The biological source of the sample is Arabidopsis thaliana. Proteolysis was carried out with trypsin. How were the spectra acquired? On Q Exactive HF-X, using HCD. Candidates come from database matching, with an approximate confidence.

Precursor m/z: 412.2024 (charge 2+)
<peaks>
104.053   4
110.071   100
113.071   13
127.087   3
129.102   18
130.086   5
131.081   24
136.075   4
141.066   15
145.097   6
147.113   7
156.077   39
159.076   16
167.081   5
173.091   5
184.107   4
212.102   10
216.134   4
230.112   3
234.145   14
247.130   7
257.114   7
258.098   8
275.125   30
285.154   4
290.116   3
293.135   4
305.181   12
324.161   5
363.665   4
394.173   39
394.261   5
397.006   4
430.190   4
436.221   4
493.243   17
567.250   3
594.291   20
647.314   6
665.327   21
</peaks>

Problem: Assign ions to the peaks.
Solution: 147.11 y1, 234.15 y2, 305.18 y3, 436.22 y4, 493.24 y5, 594.29 y6, 665.33 y7, 159.08 b2, 230.11 b3, 129.10 y1-H2O, 130.09 y1-NH3, 216.13 y2-H2O, 647.31 y7-H2O, 324.16 y7-H2O++, 141.07 b2-H2O, 212.10 b3-H2O, 131.08 a2, 290.12 int(TGM), 104.05 imm M

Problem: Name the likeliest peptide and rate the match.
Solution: GTATGMASK 0.99

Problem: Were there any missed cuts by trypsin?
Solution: Zero.

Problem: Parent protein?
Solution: Subtilisin-like protease SBT1.4 (SBT1.4, Q9LVJ1), residues 241 to 249 (other genes whose proteins hold it: 2).